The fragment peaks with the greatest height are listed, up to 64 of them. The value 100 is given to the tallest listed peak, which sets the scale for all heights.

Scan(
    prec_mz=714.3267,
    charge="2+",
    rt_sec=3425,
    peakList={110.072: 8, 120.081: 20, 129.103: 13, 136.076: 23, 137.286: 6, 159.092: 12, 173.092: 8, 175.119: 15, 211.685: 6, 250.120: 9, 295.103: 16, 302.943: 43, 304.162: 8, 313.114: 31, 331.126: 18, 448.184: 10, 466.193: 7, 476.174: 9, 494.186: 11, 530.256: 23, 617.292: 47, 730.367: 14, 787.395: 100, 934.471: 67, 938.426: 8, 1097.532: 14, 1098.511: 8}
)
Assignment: ESNYFGLSPEER (confidence 99%)
Molecular formula: C62H90N16O23
Matched intensity: 73%
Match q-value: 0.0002
Source protein: OTU domain-containing protein 4 (OTUD4, Q01804)
Location: 436-447
Organism: Homo sapiens
Stretches of unproven order: E1-N3, P9-E10
Fragment ions:
- y1, 175.119
- y2, 304.162
- y4, 530.256
- y5, 617.292
- y6, 730.367
- y7, 787.395
- y8, 934.471
- y9, 1097.532
- b3, 331.126
- b4, 494.186
- b3-H2O, 313.114
- b4-H2O, 476.174
- a4, 466.193
- imm F, 120.081
- imm Y, 136.076

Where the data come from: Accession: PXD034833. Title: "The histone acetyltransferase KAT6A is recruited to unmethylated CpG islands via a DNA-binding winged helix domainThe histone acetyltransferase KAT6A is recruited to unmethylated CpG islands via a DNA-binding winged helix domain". Organism: Homo sapiens. Sample details: strain: HEK293; material: cells; extract: FLAG immunoprecipitation. Digestion protease: trypsin. Setup: Q Exactive HF, HCD.